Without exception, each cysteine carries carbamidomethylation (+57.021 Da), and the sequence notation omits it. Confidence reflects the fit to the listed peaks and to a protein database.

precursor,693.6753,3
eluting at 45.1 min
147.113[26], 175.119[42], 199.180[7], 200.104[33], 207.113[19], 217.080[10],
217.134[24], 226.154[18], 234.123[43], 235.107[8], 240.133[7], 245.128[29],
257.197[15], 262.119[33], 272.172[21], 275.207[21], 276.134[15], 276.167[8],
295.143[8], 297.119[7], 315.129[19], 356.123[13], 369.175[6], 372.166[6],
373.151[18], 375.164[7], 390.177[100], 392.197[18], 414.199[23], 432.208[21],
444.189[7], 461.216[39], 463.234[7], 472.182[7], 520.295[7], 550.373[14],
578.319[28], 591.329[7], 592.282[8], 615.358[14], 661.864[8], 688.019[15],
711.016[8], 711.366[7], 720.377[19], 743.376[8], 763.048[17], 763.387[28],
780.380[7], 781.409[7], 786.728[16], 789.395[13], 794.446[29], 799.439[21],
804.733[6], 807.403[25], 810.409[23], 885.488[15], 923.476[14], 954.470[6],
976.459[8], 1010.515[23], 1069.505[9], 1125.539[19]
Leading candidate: KPFFAESFDSEEDFKKK (confidence 0.99)
Modifications: none
Matched intensity: 26%
Backbone bonds with an ion: 12 of 16
Protein's organism: Dreissena polymorpha
Neutral mass: 2078.004 Da
Order not shown by the fragments: K1-P2, E12-D13, F14-K15
Fragment annotation:
147.113[26] (y1), 175.119[42] (unassigned), 199.180[7] (unassigned), 200.104[33] (unassigned), 207.113[19] (unassigned), 217.080[10] (unassigned),
217.134[24] (unassigned), 226.154[18] (b2), 234.123[43] (unassigned), 235.107[8] (unassigned), 240.133[7] (unassigned), 245.128[29] (unassigned),
257.197[15] (y2-18), 262.119[33] (unassigned), 272.172[21] (unassigned), 275.207[21] (y2), 276.134[15] (unassigned), 276.167[8] (unassigned),
295.143[8] (unassigned), 297.119[7] (unassigned), 315.129[19] (unassigned), 356.123[13] (unassigned), 369.175[6] (unassigned), 372.166[6] (unassigned),
373.151[18] (unassigned), 375.164[7] (unassigned), 390.177[100] (unassigned), 392.197[18] (int. PFF), 414.199[23] (unassigned), 432.208[21] (unassigned),
444.189[7] (unassigned), 461.216[39] (unassigned), 463.234[7] (int. PFFA), 472.182[7] (unassigned), 520.295[7] (b4), 550.373[14] (y4),
578.319[28] (unassigned), 591.329[7] (b5), 592.282[8] (unassigned), 615.358[14] (unassigned), 661.864[8] (unassigned), 688.019[15] (unassigned),
711.016[8] (unassigned), 711.366[7] (unassigned), 720.377[19] (b6), 743.376[8] (unassigned), 763.048[17] (unassigned), 763.387[28] (unassigned),
780.380[7] (unassigned), 781.409[7] (unassigned), 786.728[16] (unassigned), 789.395[13] (b7-18), 794.446[29] (y6), 799.439[21] (unassigned),
804.733[6] (unassigned), 807.403[25] (b7), 810.409[23] (unassigned), 885.488[15] (unassigned), 923.476[14] (y7), 954.470[6] (b8),
976.459[8] (unassigned), 1010.515[23] (y8), 1069.505[9] (b9), 1125.539[19] (y9)

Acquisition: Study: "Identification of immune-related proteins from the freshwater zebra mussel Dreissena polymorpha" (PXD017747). The sample was sourced from Dreissena polymorpha. The digesting enzyme was trypsin. Instrument of acquisition: Q Exactive HF.